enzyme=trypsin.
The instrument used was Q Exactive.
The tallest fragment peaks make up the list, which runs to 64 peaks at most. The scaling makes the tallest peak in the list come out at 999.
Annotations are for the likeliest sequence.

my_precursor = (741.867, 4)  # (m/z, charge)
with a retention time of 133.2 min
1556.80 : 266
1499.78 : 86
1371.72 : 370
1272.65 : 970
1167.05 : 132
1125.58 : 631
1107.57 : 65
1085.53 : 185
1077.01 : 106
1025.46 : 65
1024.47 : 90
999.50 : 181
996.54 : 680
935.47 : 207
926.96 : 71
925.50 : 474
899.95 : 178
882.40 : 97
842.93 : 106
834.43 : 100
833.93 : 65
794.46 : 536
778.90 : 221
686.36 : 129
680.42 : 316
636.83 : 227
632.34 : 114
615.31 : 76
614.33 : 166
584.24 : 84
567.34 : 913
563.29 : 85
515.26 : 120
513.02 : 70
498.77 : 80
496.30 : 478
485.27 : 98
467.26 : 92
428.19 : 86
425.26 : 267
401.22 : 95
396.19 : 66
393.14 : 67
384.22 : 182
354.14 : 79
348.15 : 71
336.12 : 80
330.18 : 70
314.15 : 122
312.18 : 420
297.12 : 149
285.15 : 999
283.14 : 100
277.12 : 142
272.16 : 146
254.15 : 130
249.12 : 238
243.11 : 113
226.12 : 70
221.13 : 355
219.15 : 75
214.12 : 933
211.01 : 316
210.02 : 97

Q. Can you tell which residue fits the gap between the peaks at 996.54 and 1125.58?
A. The interval measures 129.04 and matches glutamate (E), residue mass 129.04.

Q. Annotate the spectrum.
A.
- y2+, 312.18
- y3+, 425.26
- y4+, 496.30
- y5+, 567.34
- y6+, 680.42
- y7+, 794.46
- y8+, 925.50
- y9+, 996.54
- y9++, 498.77
- y10+, 1125.58
- y10++, 563.29
- y11+, 1272.65
- y11++, 636.83
- y12+, 1371.72
- y12++, 686.36
- y13+, 1499.78
- y14+, 1556.80
- y14++, 778.90
- y15++, 842.93
- y16++, 899.95
- y17++, 935.47
- y19++, 999.50
- y21++, 1085.53
- y22++, 1167.05
- b2+, 214.12
- b3+, 285.15
- b4+, 384.22
- b5+, 485.27
- b6+, 632.34
- b10+, 1024.47
- y10-H2O+, 1107.57
- y15-H2O++, 833.93
- y17-NH3++, 926.96
- y21-NH3++, 1077.01
- b5-H2O+, 467.26
- b6-H2O+, 614.33
- b6-NH3+, 615.31
- internal-TF-CO, 221.13
- internal-NQ, 243.11
- internal-TF, 249.12
- internal-AVT-H2O, 254.15
- internal-AVT, 272.16
- internal-FE, 277.12
- internal-ANQ, 314.15
- internal-YGD, 336.12
- internal-FEA, 348.15
- internal-NQGQ, 428.19
- y15-H2O++ 13C, 834.43

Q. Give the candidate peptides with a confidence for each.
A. NVAVTFYGDGAANQGQVFEAMNIAAIHR
ID confidence: 99%

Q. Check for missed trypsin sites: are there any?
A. No, none.